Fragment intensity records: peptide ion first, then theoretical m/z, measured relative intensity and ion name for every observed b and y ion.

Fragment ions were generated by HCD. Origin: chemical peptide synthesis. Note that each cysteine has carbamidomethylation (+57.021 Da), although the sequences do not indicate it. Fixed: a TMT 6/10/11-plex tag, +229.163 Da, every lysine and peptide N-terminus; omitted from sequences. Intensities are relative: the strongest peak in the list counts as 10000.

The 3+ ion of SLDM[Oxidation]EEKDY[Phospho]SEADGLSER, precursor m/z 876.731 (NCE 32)
    175.119 ... 3899 <y1>
    304.162 ... 400 <y2>
    317.202 ... 1200 <b1>
    391.194 ... 800 <y3>
    430.286 ... 900 <b2>
    545.313 ... 4399 <b3>
    561.299 ... 10000 <y5>
    654.349 ... 800 <b7^2>
    676.326 ... 700 <y6>
    711.863 ... 1801 <b8^2>
    747.363 ... 1000 <y7>
    821.391 ... 500 <b5>
    833.378 ... 500 <b9^2>
    839.880 ... 1500 <y12^2>
    904.401 ... 800 <y13^2>
    941.415 ... 700 <b11^2>
    963.438 ... 700 <y9>
    968.922 ... 400 <y14^2>
    1034.447 ... 2900 <b13^2>
    1042.440 ... 700 <y15^2>
    1062.958 ... 400 <b14^2>
    1119.500 ... 500 <b15^2>
    1206.467 ... 1300 <y10>
    1227.537 ... 700 <b17^2>

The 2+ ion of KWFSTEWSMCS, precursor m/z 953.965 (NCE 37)
    106.050 ... 200 <y1>
    266.081 ... 4299 <y2>
    397.121 ... 500 <y3>
    554.831 ... 2400 <b5^2>
    587.428 ... 3701 <b1>
    619.353 ... 10000 <b6^2>
    712.392 ... 2900 <b7^2>
    755.908 ... 3301 <b8^2>
    773.507 ... 1200 <b2>
    920.576 ... 900 <b3>
    1007.608 ... 900 <b4>
    1108.656 ... 800 <b5>
    1237.698 ... 2200 <b6>
    1423.777 ... 400 <b7>
    1510.809 ... 300 <b8>

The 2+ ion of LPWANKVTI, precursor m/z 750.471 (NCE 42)
    233.150 ... 200 <y2>
    343.254 ... 10000 <b1>
    440.307 ... 700 <b2>
    579.348 ... 100 <y8^2>
    584.866 ... 1000 <b6^2>
    626.386 ... 800 <b3>
    634.400 ... 400 <b7^2>
    684.924 ... 200 <b8^2>
    689.476 ... 1000 <y4>
    697.423 ... 700 <b4>
    803.519 ... 1500 <y5>
    811.466 ... 500 <b5>
    874.556 ... 2000 <y6>
    1060.635 ... 700 <y7>
    1157.688 ... 3601 <y8>

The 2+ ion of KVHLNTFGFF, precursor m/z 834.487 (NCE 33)
    166.086 ... 600 <y1>
    313.155 ... 700 <y2>
    517.245 ... 200 <y4>
    525.845 ... 8701 <b5^2>
    576.369 ... 6299 <b6^2>
    587.428 ... 2500 <b1>
    649.903 ... 3601 <b7^2>
    678.414 ... 10000 <b8^2>
    686.497 ... 1300 <b2>
    751.948 ... 3501 <b9^2>
    823.555 ... 1600 <b3>
    936.639 ... 500 <b4>
    982.478 ... 300 <y8>
    1050.682 ... 400 <b5>
    1081.547 ... 200 <y9>
    1151.730 ... 100 <b6>

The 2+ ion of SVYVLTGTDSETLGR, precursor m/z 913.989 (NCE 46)
    175.119 ... 3401 <y1>
    232.140 ... 1100 <y2>
    317.202 ... 10000 <b1>
    345.224 ... 900 <y3>
    416.271 ... 6499 <b2>
    446.272 ... 1600 <y4>
    575.315 ... 300 <y5>
    579.334 ... 6499 <b3>
    662.347 ... 2700 <y6>
    678.402 ... 3301 <b4>
    777.374 ... 200 <y7>
    791.486 ... 1000 <b5>
    892.534 ... 200 <b6>
    935.443 ... 200 <y9>
    949.556 ... 100 <b7>
    1036.491 ... 100 <y10>
    1149.575 ... 100 <y11>

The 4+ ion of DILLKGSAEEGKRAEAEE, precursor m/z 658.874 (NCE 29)
    148.060 ... 2500 <y1>
    277.103 ... 700 <y2>
    345.197 ... 7300 <b1>
    458.281 ... 2500 <b2>
    521.357 ... 3101 <b5^2>
    531.293 ... 700 <y7^2>
    549.868 ... 1300 <b6^2>
    559.804 ... 10000 <y8^2>
    571.365 ... 2200 <b3>
    593.384 ... 2200 <b7^2>
    624.325 ... 9302 <y9^2>
    628.903 ... 3501 <b8^2>
    643.726 ... 1801 <b12^3>
    650.350 ... 2500 <y14^3>
    688.044 ... 1600 <y15^3>
    693.424 ... 8301 <b9^2>
    725.739 ... 800 <y16^3>
    757.945 ... 4600 <b10^2>
    763.434 ... 2100 <y17^3>

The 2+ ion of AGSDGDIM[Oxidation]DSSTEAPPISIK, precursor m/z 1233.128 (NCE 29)
    301.207 ... 600 <b1>
    358.229 ... 200 <b2>
    376.276 ... 3000 <y1>
    445.261 ... 200 <b3>
    489.360 ... 1000 <y2>
    560.288 ... 3601 <b4>
    576.392 ... 2300 <y3>
    617.309 ... 200 <b5>
    689.476 ... 100 <y4>
    732.336 ... 2800 <b6>
    786.529 ... 1000 <y5>
    845.420 ... 1000 <b7>
    883.581 ... 10000 <y6>
    954.619 ... 2000 <y7>
    992.456 ... 300 <b8>
    1083.661 ... 500 <y8>
    1107.483 ... 2100 <b9>
    1184.709 ... 500 <y9>
    1194.515 ... 300 <b10>
    1271.741 ... 500 <y10>
    1281.547 ... 300 <b11>
    1358.773 ... 2400 <y11>
    1382.594 ... 200 <b12>
    1473.800 ... 400 <y12>
    1511.637 ... 1300 <b13>
    1582.674 ... 3201 <b14>
    1620.835 ... 200 <y13>
    1679.727 ... 200 <b15>
    1733.919 ... 400 <y14>
    1889.864 ... 300 <b17>
    1905.968 ... 500 <y16>
    1976.896 ... 100 <b18>